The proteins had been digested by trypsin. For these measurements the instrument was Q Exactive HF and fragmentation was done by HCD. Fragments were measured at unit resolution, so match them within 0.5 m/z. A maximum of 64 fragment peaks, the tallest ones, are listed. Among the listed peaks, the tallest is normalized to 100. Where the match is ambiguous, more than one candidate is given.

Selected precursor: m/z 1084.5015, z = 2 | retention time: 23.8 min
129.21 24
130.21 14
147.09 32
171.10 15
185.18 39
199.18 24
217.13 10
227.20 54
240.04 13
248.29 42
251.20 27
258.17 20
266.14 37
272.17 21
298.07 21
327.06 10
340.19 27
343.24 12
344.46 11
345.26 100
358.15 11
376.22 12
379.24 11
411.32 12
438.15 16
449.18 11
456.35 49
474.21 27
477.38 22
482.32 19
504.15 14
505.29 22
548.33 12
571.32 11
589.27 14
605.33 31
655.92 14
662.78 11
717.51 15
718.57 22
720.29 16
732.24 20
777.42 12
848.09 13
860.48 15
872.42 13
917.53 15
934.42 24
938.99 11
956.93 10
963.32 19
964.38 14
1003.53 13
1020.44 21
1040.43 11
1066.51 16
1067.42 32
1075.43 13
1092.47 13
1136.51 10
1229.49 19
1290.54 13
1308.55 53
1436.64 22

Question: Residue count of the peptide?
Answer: The peptide is 20 residues long.

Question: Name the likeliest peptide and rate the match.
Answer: {"IAAPELHKGDSDSEEDEPTK": 0.99}

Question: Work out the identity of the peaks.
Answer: 129.21 -> y1-H2O, 147.09 -> y1, 185.18 -> b2, 248.29 -> y2, 345.26 -> y3, 474.21 -> y4, 482.32 -> b5, 571.32 -> y5-H2O, 589.27 -> y5, 848.09 -> b16(2+), 860.48 -> b8, 917.53 -> b9, 934.42 -> y8, 956.93 -> y17(2+), 1075.43 -> precursor-H2O(2+), 1136.51 -> y10, 1290.54 -> y12-H2O, 1308.55 -> y12, 1436.64 -> y13